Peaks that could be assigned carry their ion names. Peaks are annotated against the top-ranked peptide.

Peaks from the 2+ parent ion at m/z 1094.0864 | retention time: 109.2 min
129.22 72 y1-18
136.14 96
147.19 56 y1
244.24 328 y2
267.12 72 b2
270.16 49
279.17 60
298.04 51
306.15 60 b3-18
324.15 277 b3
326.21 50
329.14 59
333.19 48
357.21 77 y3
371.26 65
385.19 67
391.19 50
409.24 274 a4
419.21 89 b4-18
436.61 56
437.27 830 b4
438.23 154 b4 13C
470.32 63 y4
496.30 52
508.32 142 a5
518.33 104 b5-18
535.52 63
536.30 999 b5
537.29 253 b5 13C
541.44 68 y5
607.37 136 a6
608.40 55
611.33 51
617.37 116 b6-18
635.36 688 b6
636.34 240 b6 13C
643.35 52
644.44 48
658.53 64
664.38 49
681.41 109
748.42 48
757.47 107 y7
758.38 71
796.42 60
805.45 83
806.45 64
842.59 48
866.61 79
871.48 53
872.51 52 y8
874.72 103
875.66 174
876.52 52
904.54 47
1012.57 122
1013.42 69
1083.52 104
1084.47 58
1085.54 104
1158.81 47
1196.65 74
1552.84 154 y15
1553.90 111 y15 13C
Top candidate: [Formyl]-HTGLVVPLDAANVDTDAIIPK (85%)
Mods: formylation on the N-terminus | Molecular formula: C97H159N25O32 | Error: -0.0 ppm | Bonds covered: 12 of 20 | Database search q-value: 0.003 | Neutral mass: 2186.158 Da | Stretches of unproven order: H1-T2, P7-V13, T15-D16

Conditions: Enzyme used for proteolysis: trypsin. Spectra from Orbitrap Fusion, fragmentation method HCD. Low-resolution MS/MS; allow 0.5 m/z on fragment masses.